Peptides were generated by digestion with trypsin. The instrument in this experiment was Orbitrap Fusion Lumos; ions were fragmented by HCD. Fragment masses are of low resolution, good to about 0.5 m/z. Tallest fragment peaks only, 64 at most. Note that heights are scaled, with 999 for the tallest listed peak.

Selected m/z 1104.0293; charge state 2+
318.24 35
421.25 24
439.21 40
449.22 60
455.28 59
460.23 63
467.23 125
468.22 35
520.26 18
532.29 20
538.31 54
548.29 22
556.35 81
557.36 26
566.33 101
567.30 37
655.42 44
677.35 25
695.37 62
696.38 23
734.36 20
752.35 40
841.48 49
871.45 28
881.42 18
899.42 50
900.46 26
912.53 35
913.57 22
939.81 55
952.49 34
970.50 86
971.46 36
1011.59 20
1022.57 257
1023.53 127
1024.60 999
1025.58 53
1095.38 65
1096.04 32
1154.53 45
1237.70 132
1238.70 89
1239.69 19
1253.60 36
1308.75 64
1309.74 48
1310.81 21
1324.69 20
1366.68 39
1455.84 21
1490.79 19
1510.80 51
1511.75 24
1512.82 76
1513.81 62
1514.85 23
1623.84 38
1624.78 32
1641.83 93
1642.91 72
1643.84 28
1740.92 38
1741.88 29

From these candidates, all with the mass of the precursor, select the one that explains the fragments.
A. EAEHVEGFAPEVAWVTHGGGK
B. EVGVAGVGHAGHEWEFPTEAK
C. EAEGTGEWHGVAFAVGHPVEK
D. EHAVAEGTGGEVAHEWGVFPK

EAEHVEGFAPEVAWVTHGGGK, candidate A.

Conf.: 0.99
Identified fragments: y12 = 1237.70, b4 = 467.23, b5 = 566.33, y16 = 1641.83, y12 iso1 = 1238.70, b9 = 970.50, y6 = 556.35, y15 = 1512.82, y16 iso1 = 1642.91, y13 = 1308.75, y15 iso1 = 1513.81, b6 = 695.37, b4-18 = 449.22, y5 = 455.28, b8 = 899.42, y8 = 841.48, y13 iso1 = 1309.74, y7 = 655.42, a4 = 439.21, b7 = 752.35, b13 = 1366.68, y17 = 1740.92, b5 iso1 = 567.30, b9 iso1 = 971.46, y9 = 912.53, b4 iso1 = 468.22, y4 = 318.24, b9-18 = 952.49, y17 iso1 = 1741.88, a8 = 871.45, y6 iso1 = 557.36, b8 iso1 = 900.46, b6-18 = 677.35, b6 iso1 = 696.38, y9 iso1 = 913.57, b5-18 = 548.29, y14 = 1455.84, b7-18 = 734.36, y10 = 1011.59, b8-18 = 881.42